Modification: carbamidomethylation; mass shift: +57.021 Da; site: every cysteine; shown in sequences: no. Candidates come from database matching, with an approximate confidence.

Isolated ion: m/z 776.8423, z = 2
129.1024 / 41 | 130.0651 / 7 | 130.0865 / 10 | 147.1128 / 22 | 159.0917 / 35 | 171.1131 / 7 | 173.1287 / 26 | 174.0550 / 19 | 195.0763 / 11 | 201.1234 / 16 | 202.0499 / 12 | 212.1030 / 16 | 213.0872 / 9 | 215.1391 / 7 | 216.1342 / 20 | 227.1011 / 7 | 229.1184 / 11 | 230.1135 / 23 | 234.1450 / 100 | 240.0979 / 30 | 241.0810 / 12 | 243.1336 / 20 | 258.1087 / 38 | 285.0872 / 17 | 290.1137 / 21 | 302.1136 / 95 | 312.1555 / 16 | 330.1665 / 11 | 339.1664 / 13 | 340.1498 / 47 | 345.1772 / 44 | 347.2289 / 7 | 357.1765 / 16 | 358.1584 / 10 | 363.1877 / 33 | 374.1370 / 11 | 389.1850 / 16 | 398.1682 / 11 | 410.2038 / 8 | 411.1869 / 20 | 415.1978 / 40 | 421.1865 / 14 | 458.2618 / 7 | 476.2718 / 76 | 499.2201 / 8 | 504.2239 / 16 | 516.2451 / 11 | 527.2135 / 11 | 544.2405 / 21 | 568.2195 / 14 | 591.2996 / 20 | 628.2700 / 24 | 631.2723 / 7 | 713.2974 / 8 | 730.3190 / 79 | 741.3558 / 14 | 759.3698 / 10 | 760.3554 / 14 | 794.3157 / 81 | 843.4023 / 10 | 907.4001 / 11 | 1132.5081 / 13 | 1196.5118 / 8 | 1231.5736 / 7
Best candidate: QEVAW(diox)IPEM(ox)CNK (90%)
Molecular formula: C65H101N17O23S2; Monoisotopic mass: 1551.6698 Da; Bond coverage: 7 of 11; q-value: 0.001; Measured neutral mass: 1551.670 Da
Annotated peaks:
ion	m/z
y1-H2O	129.1024
y1-NH3	130.0865
y1	147.1128
immonium W	159.0917
a2	230.1135
b2-H2O	240.0979
b2-NH3	241.0810
b2	258.1087
b3-H2O	339.1664
b3-NH3	340.1498
b3	357.1765
PEM(ox) internal	374.1370
VAW(diox) internal	389.1850
b4-H2O	410.2038
b4-NH3	411.1869
y3	421.1865
y4-CH4SO	504.2239
y4	568.2195
b5-H2O	628.2700
y6-CH4SO	730.3190
b6-H2O	741.3558
b6	759.3698
y6	794.3157
y7-CH4SO	843.4023
y7	907.4001
b9	1132.5081
y9	1196.5118
y10-CH4SO	1231.5736

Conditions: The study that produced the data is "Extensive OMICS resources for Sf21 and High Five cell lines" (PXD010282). Species listed for the study: Spodoptera frugiperda and Trichoplusia ni. The sample: strain: Sf21; material: cells; extract: tryptic peptides, high pH reversed-phase prefractionated; method: MaxQuant Andromeda peak list, HCD FTMS. Proteins were subjected to digestion with trypsin. Fragment peaks have been charge-reduced to 1+ wherever their charge could be determined.